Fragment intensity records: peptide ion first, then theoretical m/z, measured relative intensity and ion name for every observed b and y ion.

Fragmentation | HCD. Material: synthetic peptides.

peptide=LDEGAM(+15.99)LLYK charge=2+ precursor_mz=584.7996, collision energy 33
1055.508: 70 [y9]
940.481: 68 [y8]
811.438: 67 [y7]
754.417: 20 [y6]
746.339: 12 [b7]
683.380: 21 [y5]
633.255: 15 [b6]
536.344: 33 [y4]
486.219: 3 [b5]
423.260: 35 [y3]
358.161: 8 [b3]
310.176: 62 [y2]
229.118: 100 [b2]
147.113: 54 [y1]

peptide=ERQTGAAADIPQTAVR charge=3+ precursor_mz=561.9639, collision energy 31
1013.501: 10 [b10]
970.532: 2 [y9]
900.417: 76 [b9]
899.495: 7 [y8]
785.390: 4 [b8]
784.468: 4 [y7]
714.353: 12 [b7]
671.383: 100 [y6]
643.316: 13 [b6]
574.331: 9 [y5]
572.279: 2 [b5]
515.257: 2 [b4]
450.712: 5 [b9 2+]
446.272: 9 [y4]
414.210: 1 [b3]
393.199: 2 [b8 2+]
392.737: 1 [y7 2+]
357.680: 5 [b7 2+]
345.224: 2 [y3]
336.195: 39 [y6 2+]
322.162: 2 [b6 2+]
274.187: 1 [y2]
175.119: 4 [y1]

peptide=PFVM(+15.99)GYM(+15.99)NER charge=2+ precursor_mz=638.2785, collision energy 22
1031.428: 100 [y8]
932.360: 100 [y7]
785.325: 100 [y6]
491.232: 50 [b4]
344.197: 50 [b3]
245.128: 100 [b2]

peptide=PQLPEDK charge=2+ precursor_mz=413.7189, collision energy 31
729.378: 21 [y6]
680.325: 4 [b6]
601.319: 57 [y5]
565.298: 7 [b5]
488.235: 100 [y4]
436.255: 2 [b4]
391.182: 5 [y3]
339.203: 36 [b3]
262.140: 54 [y2]
244.621: 3 [y4 2+]
226.119: 100 [b2]
147.113: 19 [y1]

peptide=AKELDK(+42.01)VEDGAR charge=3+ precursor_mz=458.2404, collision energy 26
826.467: 12 [b7]
727.398: 51 [b6]
651.338: 3 [y11 2+]
646.315: 22 [y6]
557.293: 9 [b5]
547.247: 100 [y5]
442.266: 7 [b4]
418.204: 42 [y4]
413.737: 2 [b7 2+]
408.714: 4 [y7 2+]
364.203: 18 [b6 2+]
329.182: 5 [b3]
323.661: 2 [y6 2+]
303.178: 34 [y3]
246.156: 2 [y2]
200.139: 6 [b2]
175.119: 7 [y1]

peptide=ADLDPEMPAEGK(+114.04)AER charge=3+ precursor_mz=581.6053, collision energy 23
1102.531: 3 [y9]
971.490: 17 [y8]
874.438: 1 [y7]
836.386: 3 [y14 2+]
803.401: 2 [y6]
778.872: 9 [y13 2+]
772.318: 3 [b7]
722.330: 25 [y12 2+]
674.358: 4 [y5]
664.817: 100 [y11 2+]
641.278: 2 [b6]
616.290: 2 [y10 2+]
551.769: 6 [y9 2+]
486.249: 11 [y8 2+]
415.182: 18 [b4]
375.199: 1 [y3]
300.155: 6 [b3]
187.071: 10 [b2]

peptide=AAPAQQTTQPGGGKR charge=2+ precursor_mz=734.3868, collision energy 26
1325.692: 2 [y13]
1228.639: 2 [y12]
1157.602: 3 [y11]
1029.544: 8 [y10]
901.485: 6 [y9]
897.442: 3 [b9]
800.437: 5 [y8]
699.390: 5 [y7]
698.868: 4 [y14 2+]
668.336: 2 [b7]
663.350: 100 [y13 2+]
579.305: 3 [y11 2+]
571.331: 17 [y6]
567.289: 1 [b6]
439.230: 2 [b5]
311.171: 1 [b4]
240.134: 2 [b3]
175.119: 3 [y1]